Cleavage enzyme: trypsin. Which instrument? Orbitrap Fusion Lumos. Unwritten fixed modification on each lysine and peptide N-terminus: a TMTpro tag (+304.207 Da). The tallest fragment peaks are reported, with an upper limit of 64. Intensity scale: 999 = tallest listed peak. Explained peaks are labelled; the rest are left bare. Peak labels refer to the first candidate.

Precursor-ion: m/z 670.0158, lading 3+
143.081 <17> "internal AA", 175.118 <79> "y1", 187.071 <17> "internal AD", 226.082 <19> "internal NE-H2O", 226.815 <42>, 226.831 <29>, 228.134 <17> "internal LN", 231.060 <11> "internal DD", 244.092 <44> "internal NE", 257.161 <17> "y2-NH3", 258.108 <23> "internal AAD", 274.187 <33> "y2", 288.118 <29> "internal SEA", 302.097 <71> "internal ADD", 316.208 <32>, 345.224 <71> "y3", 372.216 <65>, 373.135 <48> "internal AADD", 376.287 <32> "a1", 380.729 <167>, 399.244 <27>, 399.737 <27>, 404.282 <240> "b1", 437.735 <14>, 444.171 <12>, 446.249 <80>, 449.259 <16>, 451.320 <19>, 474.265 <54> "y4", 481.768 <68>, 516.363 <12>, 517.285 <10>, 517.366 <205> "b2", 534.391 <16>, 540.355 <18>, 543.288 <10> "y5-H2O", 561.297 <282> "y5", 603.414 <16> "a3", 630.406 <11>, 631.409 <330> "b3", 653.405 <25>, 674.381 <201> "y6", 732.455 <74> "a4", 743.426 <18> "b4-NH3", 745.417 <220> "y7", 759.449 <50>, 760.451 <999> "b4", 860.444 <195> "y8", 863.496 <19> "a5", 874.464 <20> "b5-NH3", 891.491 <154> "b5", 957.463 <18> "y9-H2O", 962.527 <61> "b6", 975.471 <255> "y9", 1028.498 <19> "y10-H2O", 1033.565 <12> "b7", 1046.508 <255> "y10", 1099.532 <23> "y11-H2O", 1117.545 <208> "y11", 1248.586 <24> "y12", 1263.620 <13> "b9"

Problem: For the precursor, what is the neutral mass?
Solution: That works out to 2007.026 Da: (m/z − 1.00728) × 3.

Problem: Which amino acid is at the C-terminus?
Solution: R, arginine.

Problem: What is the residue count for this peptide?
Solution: The peptide is 16 residues long.

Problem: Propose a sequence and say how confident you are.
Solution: VLNEMAADDALSEAVR
Probability: 0.99

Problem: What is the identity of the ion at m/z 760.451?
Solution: m/z 760.451 is b4: the first 4 residues (VLNE), charge 1+.

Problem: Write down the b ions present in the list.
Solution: b1, b2, b3, b4, b5, b6, b7 and b9.